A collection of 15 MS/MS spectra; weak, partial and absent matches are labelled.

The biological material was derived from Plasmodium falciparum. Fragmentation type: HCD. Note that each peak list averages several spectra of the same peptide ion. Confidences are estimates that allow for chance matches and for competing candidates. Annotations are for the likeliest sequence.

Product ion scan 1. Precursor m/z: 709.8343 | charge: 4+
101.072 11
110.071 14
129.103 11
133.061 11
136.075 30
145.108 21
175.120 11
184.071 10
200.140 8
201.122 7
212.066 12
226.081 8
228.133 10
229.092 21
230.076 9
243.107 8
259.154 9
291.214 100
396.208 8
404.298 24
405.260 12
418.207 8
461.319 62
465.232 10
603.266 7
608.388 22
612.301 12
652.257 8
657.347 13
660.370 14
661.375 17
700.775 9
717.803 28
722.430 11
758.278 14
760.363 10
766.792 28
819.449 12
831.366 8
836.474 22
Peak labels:
y1 +K[iTRAQ4plex]: 291.214
y2 +I: 404.298
y3 +G: 461.319
y4 +F: 608.388
y5 +N: 722.430
y6 +N: 836.474
b2 +[iTRAQ4plex]-HN: 396.208
b9^2: 652.257
b11^2 +ND: 766.792
y6-NH3: 819.449
b3-H3PO4: 465.232
b4-H3PO4: 612.301
b9-H3PO4^2: 603.266
b11-H3PO4^2: 717.803
b11-NH3^2: 758.278
b13-H3PO4^2: 831.366
int(LN-CO): 200.140
int(LN): 228.133
int(NN): 229.092
int(ND): 230.076
int(NQ): 243.107
imm Q: 101.072
imm H: 110.071
cleaved tag: 145.108
Likeliest peptide: [iTRAQ4plex]-HNS[Phospho]FHNNNNNDLNQINNFGIK[iTRAQ4plex] 99%

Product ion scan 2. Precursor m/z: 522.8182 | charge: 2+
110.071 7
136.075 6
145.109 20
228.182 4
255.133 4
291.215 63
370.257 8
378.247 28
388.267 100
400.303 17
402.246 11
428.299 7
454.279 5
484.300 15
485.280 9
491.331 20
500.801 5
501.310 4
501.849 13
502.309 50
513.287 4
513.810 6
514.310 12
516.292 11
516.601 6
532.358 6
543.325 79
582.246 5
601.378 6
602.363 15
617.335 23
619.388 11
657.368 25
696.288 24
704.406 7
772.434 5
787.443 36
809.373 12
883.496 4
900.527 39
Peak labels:
y1 +K[iTRAQ4plex]: 291.215
y2 +P: 388.267
y3 +N: 502.309
y4 +D: 617.335
y6 +GL: 787.443
b3 +[iTRAQ4plex]-LGL: 428.299
b4 +D: 543.325
b5 +N: 657.368
y2-H2O: 370.257
y3-H2O: 484.300
y3-NH3: 485.280
a3: 400.303
precursor-H2O^2: 513.810
cleaved tag: 145.109
Likeliest peptide: [iTRAQ4plex]-LGLDNPK[iTRAQ4plex] 99%

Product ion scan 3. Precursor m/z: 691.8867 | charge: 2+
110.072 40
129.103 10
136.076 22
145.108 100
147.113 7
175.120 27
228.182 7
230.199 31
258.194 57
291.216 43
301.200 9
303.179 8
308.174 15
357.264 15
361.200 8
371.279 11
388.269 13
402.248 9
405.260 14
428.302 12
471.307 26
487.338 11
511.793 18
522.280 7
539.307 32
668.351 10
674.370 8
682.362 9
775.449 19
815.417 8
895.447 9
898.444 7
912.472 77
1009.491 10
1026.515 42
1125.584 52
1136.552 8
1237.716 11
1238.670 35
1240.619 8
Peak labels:
y1 +R: 175.120
y2 +Q: 303.179
y3 +V: 402.248
y4 +H: 539.307
y5 +E: 668.351
y6 +F: 815.417
y7 +P: 912.472
y8 +N: 1026.515
y9 +V: 1125.584
b1 +[iTRAQ4plex]-I: 258.194
b2 +V: 357.264
b3 +N: 471.307
y4-NH3: 522.280
y7-NH3: 895.447
y8-NH3: 1009.491
a1: 230.199
imm H: 110.072
cleaved tag: 145.108
Likeliest peptide: [iTRAQ4plex]-IVNPFEHVQR 99%

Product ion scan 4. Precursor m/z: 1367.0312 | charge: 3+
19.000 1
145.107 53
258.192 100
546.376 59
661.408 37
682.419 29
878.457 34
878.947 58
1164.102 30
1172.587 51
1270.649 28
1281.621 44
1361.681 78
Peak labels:
y3 +VRK[iTRAQ4plex]: 546.376
y4 +D: 661.408
y14^2: 878.457
b1 +[iTRAQ4plex]-I: 258.192
b5: 682.419
b18^2: 1172.587
cleaved tag: 145.107
y14^2 isotope: 878.947
Likeliest peptide: [iTRAQ4plex]-IPDLVTDENEK[iTRAQ4plex]TNVEETQPVENVNNVNDDVRK[iTRAQ4plex] 60%

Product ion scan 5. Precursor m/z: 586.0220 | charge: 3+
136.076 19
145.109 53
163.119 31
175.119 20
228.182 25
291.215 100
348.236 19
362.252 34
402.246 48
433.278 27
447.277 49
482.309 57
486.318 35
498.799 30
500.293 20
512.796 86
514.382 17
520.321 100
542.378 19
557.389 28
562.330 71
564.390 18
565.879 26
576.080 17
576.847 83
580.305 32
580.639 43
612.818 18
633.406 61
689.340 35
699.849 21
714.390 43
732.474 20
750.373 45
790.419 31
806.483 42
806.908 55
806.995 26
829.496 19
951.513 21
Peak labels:
y1 +K[iTRAQ4plex]: 291.215
y3 +TQ: 520.321
y4 +I: 633.406
y5 +V: 732.474
b5^2: 447.277
b6^2 +M: 512.796
b7^2 +V: 562.330
y2-NH3: 402.246
cleaved tag: 145.109
Likeliest peptide: [iTRAQ4plex]-HEK[iTRAQ4plex]PLMVITQK[iTRAQ4plex] 99%

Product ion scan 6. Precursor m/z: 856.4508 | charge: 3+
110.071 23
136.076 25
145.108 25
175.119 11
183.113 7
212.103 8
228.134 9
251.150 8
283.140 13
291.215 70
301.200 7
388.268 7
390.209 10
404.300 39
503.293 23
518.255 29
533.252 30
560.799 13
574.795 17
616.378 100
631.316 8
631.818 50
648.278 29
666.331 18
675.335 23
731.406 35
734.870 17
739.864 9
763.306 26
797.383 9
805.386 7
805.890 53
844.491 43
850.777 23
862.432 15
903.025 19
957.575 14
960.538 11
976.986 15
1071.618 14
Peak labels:
y1 +R: 175.119
y3 +NT: 390.209
y4 +L: 503.293
y5 +I: 616.378
y6 +D: 731.406
y7 +L: 844.491
y8 +I: 957.575
y9 +N: 1071.618
y14^2: 903.025
y15^2 +D: 960.538
b3 +[iTRAQ4plex]-IC[Carbamidomethyl]D: 533.252
b4 +D: 648.278
b5 +D: 763.306
b6^2 +K[iTRAQ4plex]: 518.255
b7^2 +L: 574.795
b8^2 +N: 631.818
b9^2 +S: 675.335
b11^2 +FN: 805.890
b12^2 +I: 862.432
b9-H2O^2: 666.331
b10-H2O^2: 739.864
b11-NH3^2: 797.383
precursor-NH3^3: 850.777
int(LN): 228.134
cleaved tag: 145.108
Likeliest peptide: [iTRAQ4plex]-IC[Carbamidomethyl]DDDK[iTRAQ4plex]LNSFNILDILNTR 99%

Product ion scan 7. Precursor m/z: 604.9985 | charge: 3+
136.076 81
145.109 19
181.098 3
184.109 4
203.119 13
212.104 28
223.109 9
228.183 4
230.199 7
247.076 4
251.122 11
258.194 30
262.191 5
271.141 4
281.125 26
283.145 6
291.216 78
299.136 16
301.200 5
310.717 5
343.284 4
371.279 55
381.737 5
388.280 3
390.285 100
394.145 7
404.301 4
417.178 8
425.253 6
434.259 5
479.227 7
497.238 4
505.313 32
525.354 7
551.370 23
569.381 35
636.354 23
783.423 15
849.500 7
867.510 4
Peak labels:
y1 +K[iTRAQ4plex]: 291.216
y2 +V: 390.285
y3 +D: 505.313
y4 +M: 636.354
y5 +F: 783.423
b1 +[iTRAQ4plex]-L: 258.194
b2 +I: 371.279
b4 +PT: 569.381
b7 +PNS: 867.510
b4-H2O: 551.370
b7-H2O: 849.500
a1: 230.199
a2: 343.284
int(PN-CO): 184.109
int(PN): 212.104
int(MD): 247.076
int(PNS-H2O): 281.125
int(PNS): 299.136
int(FMD): 394.145
int(PTPNS): 497.238
imm Y: 136.076
cleaved tag: 145.109
Likeliest peptide: [iTRAQ4plex]-LIPTPNSYFMDVK[iTRAQ4plex] 99%

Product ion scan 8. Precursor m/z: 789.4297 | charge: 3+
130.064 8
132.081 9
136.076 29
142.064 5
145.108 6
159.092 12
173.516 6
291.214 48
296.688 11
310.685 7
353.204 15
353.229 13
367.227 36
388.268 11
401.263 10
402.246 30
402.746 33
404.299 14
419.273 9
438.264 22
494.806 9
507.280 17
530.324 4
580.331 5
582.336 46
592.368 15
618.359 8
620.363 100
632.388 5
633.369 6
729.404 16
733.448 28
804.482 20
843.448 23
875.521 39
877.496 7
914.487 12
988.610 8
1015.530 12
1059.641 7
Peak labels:
y1 +K[iTRAQ4plex]: 291.214
y2 +Q: 419.273
y3 +Y: 582.336
y4 +F: 729.404
y5 +N: 843.448
y6 +A: 914.487
y7 +T: 1015.530
b2 +[iTRAQ4plex]-HA: 353.204
b4 +PG: 507.280
b5 +L: 620.363
b5^2: 310.685
b6 +I: 733.448
b6^2: 367.227
b7 +A: 804.482
b7^2: 402.746
b8 +A: 875.521
b8^2: 438.264
b9 +L: 988.610
b9^2: 494.806
b10 +A: 1059.641
b10^2: 530.324
y2-H2O: 401.263
y2-NH3: 402.246
a5: 592.368
imm Y: 136.076
cleaved tag: 145.108
Likeliest peptide: [iTRAQ4plex]-HAPGLIAALAYETANFYQK[iTRAQ4plex] 99%

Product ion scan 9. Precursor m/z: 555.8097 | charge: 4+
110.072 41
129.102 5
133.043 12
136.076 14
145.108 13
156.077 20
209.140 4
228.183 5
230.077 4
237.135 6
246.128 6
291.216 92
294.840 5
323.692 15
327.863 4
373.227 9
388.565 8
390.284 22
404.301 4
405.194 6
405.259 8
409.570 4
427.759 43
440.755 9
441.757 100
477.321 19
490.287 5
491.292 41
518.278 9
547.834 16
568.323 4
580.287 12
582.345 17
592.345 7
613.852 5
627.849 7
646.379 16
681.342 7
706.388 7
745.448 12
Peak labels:
y1 +K[iTRAQ4plex]: 291.216
y2 +V: 390.284
y3 +S: 477.321
y4 +D: 592.345
y5 +N: 706.388
b3 +[iTRAQ4plex]-K[iTRAQ4plex]ND: 646.379
b3^2: 323.692
b4 +V: 745.448
b4^2: 373.227
b5^2 +H: 441.757
b5^3: 294.840
b6^2 +V: 491.292
b6^3: 327.863
b7^2 +L: 547.834
b8^2 +C[Carbamidomethyl]: 627.849
int(VH-CO): 209.140
int(ND): 230.077
int(VH): 237.135
imm H: 110.072
imm C(cam): 133.043
cleaved tag: 145.108
Likeliest peptide: [iTRAQ4plex]-K[iTRAQ4plex]NDVHVLC[Carbamidomethyl]LFNDSVK[iTRAQ4plex] 99%

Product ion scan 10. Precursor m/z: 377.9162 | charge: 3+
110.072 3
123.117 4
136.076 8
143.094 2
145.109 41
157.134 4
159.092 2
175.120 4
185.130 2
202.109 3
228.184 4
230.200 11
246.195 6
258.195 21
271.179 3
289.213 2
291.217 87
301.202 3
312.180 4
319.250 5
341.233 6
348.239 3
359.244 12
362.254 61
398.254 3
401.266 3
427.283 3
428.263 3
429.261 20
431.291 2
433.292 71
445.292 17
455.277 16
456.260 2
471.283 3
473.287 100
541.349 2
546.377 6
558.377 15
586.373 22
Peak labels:
y1 +K[iTRAQ4plex]: 291.217
y2 +A: 362.254
y3 +A: 433.292
y4 +L: 546.377
b1 +[iTRAQ4plex]-L: 258.195
b2 +T: 359.244
b3 +N: 473.287
b4 +I: 586.373
b2-H2O: 341.233
b3-H2O: 455.277
b3-NH3: 456.260
a1: 230.200
a3: 445.292
a4: 558.377
int(LA-CO): 157.134
int(LA): 185.130
cleaved tag: 145.109
Likeliest peptide: [iTRAQ4plex]-LTNILAAK[iTRAQ4plex] 99%

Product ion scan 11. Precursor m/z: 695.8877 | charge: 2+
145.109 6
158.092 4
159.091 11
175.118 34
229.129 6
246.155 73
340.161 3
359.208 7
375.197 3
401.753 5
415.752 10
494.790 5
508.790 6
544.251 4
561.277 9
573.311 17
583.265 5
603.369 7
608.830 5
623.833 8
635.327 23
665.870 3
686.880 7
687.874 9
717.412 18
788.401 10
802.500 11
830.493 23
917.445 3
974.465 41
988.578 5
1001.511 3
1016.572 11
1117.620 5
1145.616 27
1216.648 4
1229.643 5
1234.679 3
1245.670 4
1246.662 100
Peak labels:
y1 +R: 175.118
y2 +A: 246.155
y3 +E: 375.197
y4 +W: 561.277
y6 +NI: 788.401
y7 +E: 917.445
y8 +G: 974.465
b3 +[iTRAQ4plex]-K[iTRAQ4plex]GE: 603.369
b4 +N: 717.412
b4^2: 359.208
b5 +I: 830.493
b5^2: 415.752
b6 +W: 1016.572
b6^2: 508.790
b7 +E: 1145.616
b7^2: 573.311
b8 +A: 1216.648
b8^2: 608.830
y1-NH3: 158.092
y2-NH3: 229.129
y4-NH3: 544.251
a5: 802.500
a6: 988.578
a7: 1117.620
precursor-H2O^2: 686.880
imm W: 159.091
cleaved tag: 145.109
Likeliest peptide: [iTRAQ4plex]-K[iTRAQ4plex]GENIWEAR 99%

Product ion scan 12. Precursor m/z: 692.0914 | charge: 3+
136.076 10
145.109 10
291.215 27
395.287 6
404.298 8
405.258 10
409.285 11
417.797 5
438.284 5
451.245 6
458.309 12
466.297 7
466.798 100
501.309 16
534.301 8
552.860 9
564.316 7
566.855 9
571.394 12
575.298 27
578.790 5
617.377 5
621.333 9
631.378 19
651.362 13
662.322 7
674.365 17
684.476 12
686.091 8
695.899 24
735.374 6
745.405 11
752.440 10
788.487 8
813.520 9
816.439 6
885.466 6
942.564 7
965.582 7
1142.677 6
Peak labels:
y4: 458.309
y5 +I: 571.394
y6 +L: 684.476
y7 +E: 813.520
y8 +E: 942.564
y10 +SL: 1142.677
b3^2 +[iTRAQ4plex]-K[iTRAQ4plex]K[iTRAQ4plex]Q: 409.285
b4^2 +D: 466.798
b6^2 +SL: 566.855
b7^2 +E: 631.378
b8^2 +E: 695.899
b9^2 +L: 752.440
b5-H2O^2: 501.309
precursor-H2O^3: 686.091
cleaved tag: 145.109
Likeliest peptide: [iTRAQ4plex]-K[iTRAQ4plex]K[iTRAQ4plex]QDSLEELIVAIR 99%

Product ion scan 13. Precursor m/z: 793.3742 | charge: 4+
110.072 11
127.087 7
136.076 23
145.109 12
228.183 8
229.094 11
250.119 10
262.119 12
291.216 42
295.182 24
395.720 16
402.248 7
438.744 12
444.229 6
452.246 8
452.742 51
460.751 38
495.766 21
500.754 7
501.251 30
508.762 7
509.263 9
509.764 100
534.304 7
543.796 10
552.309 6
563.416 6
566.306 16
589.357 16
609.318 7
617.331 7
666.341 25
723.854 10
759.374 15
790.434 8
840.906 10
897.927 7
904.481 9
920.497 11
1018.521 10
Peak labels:
y1 +K[iTRAQ4plex]: 291.216
y3 +NE: 534.304
y6 +TRE: 920.497
y6^2: 460.751
b3 +[iTRAQ4plex]-K[iTRAQ4plex]GD: 589.357
b3^2: 295.182
b5 +SN: 790.434
b5^2: 395.720
b6 +N: 904.481
b6^2: 452.742
b7 +N: 1018.521
b7^2: 509.764
b8^2 +L: 566.306
y2-H2O: 402.248
y7-H2O^2: 509.263
y9-H3PO4^2: 609.318
y10-H3PO4^2: 666.341
y11-H3PO4^2: 723.854
y12-H3PO4^2: 759.374
y13-H3PO4^2: 840.906
y14-H3PO4^2: 897.927
b6-NH3^2: 444.229
b7-H2O^2: 500.754
b7-NH3^2: 501.251
int(NN): 229.094
int(FN): 262.119
imm Y: 136.076
cleaved tag: 145.109
Likeliest peptide: [iTRAQ4plex]-K[iTRAQ4plex]GDSNNNLFNYADNLS[Phospho]DTRENEK[iTRAQ4plex] 95%

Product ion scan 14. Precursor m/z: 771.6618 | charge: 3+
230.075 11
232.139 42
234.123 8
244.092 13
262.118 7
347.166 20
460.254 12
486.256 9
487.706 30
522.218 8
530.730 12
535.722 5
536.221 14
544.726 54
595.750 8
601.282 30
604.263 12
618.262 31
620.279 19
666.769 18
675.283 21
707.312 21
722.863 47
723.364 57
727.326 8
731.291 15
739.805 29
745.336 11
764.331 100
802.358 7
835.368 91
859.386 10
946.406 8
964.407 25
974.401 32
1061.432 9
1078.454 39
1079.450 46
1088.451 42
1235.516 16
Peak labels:
y2 +GR: 232.139
y3 +D: 347.166
y4 +I: 460.254
y5 +C[Carbamidomethyl]: 620.279
y6 +S: 707.312
y7 +G: 764.331
y8 +A: 835.368
y9 +E: 964.407
y10 +N: 1078.454
b3 +[iTRAQ4plex]-HGF: 486.256
b4 +D: 601.282
b6 +GS: 745.336
b7 +G: 802.358
b8 +G: 859.386
b9 +D: 974.401
b9^2: 487.706
b10 +N: 1088.451
b10^2: 544.726
b11 +F: 1235.516
b11^2: 618.262
b12^2 +N: 675.283
b13^2 +E: 739.805
y9-H2O: 946.406
y10-NH3: 1061.432
y10-H2O^2: 530.730
y11-H2O^2: 604.263
b6-H2O: 727.326
b10-H2O^2: 535.722
b12-NH3^2: 666.769
b13-NH3^2: 731.291
int(DN): 230.075
int(NF-CO): 234.123
int(NE): 244.092
int(NF): 262.118
y10 isotope: 1079.450
Likeliest peptide: [iTRAQ4plex]-HGFDGSGGDNFNEAGSC[Carbamidomethyl]IDGR 99%

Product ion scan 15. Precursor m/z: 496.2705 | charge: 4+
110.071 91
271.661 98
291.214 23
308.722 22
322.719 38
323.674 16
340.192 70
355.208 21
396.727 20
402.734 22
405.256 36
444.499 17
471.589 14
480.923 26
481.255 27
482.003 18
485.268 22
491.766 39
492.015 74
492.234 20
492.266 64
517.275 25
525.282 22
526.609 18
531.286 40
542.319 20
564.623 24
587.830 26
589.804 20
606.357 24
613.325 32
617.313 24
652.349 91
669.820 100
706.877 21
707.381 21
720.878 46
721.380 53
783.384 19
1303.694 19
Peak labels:
y1 +K[iTRAQ4plex]: 291.214
y2 +N: 405.256
y3 +H: 542.319
y3^2: 271.661
y4^2 +H: 340.192
y7^2 +QIE: 525.282
y8^2 +E: 589.804
y9^2 +C[Carbamidomethyl]: 669.820
y11^2 +NI: 783.384
b3^2 +[iTRAQ4plex]-K[iTRAQ4plex]NI: 322.719
b4^2 +C[Carbamidomethyl]: 402.734
b6^2 +EQ: 531.286
b7^2 +I: 587.830
b8 +E: 1303.694
b8^2: 652.349
b9^2 +H: 720.878
b9^3: 480.923
b10^3 +H: 526.609
b11^3 +N: 564.623
precursor-H2O^4: 491.766
precursor-NH3^4: 492.015
imm H: 110.071
b9^3 isotope: 481.255
precursor-NH3^4 isotope: 492.266
b9^2 isotope: 721.380
Likeliest peptide: [iTRAQ4plex]-K[iTRAQ4plex]NIC[Carbamidomethyl]EQIEHHNK[iTRAQ4plex] 99%